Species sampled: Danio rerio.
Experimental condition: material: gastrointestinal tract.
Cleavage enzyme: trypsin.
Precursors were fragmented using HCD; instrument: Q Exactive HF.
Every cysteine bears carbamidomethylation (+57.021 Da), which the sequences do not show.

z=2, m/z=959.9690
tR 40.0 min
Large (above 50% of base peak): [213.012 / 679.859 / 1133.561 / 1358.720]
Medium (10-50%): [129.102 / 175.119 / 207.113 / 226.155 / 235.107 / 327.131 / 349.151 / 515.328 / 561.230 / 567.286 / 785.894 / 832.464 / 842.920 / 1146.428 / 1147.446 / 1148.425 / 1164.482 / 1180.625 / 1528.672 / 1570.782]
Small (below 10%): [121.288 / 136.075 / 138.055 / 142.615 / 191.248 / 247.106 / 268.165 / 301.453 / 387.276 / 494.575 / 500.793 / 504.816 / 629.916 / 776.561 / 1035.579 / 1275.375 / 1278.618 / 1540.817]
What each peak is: 136.08: imm Y | 175.12: y1 | 207.11: a2 | 226.16: internal PK | 235.11: b2 | 327.13: internal NPD | 349.15: b3 | 387.28: y3 | 515.33: y4 | 561.23: b5 | 567.29: y9++ | 679.86: y11++ | 785.89: y13++ | 842.92: y14++ | 1133.56: y9 | 1358.72: y11 | 1570.78: y13
Proposed peptides:
1. SFNPDPKPEYNDQLVR (90%)
Modified residues: none | Theoretical neutral mass: 1917.9221 Da | Error: +0.7 ppm | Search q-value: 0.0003 | Protein: Carnitine O-palmitoyltransferase 2, mitochondrial (cpt2, Q5U3U3) | Order taken from the database: S1-F2, P4-D5, P6-K7, P8-D12, L14-V15